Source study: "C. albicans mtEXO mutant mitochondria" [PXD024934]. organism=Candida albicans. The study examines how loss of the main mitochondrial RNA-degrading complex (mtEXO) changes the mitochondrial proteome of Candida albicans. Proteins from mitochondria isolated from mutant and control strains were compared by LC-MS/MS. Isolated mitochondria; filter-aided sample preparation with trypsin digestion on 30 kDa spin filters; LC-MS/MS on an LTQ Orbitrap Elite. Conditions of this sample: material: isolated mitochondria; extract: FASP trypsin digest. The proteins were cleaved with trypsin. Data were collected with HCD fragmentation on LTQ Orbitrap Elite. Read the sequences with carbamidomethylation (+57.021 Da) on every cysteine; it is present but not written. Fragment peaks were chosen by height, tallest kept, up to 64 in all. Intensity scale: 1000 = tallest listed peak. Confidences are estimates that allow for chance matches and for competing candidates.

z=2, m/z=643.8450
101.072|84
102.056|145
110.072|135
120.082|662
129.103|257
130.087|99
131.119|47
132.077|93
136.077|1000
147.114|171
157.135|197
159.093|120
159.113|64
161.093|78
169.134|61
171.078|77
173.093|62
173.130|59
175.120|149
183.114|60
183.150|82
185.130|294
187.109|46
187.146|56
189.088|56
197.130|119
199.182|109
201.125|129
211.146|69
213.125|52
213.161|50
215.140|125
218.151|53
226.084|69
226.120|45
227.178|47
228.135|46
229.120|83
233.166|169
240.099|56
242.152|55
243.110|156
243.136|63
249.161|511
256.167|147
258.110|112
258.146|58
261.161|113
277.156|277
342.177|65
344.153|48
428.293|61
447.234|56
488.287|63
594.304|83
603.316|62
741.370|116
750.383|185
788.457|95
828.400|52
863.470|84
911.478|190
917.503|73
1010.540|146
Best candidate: YLFLFDNNIK
Conf.: 99%
Modifications: none
Elemental formula: C63H91N13O16
Precursor error: +3.7 ppm
Bonds covered: 6 of 9
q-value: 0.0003
Species: Candida albicans
Observed mass: 1285.675 Da
Order not fixed by the main ion series: Y1-L2, N7-I9
Marked peaks: 120.082 -> imm(F), 129.103 -> y1-18, 130.087 -> y1-17, 136.077 -> imm(Y), 147.114 -> y1, 249.161 -> a2, 277.156 -> b2, 488.287 -> y4, 603.316 -> y5, 750.383 -> y6, 863.470 -> y7, 1010.540 -> y8
Probably mixed in: TSSVGLFFGAGSR (2+, m/z 643.33): 175.120 -> y1, 189.088 -> b2, 447.234 -> y5, 594.304 -> y6, 741.370 -> y7, 911.478 -> y9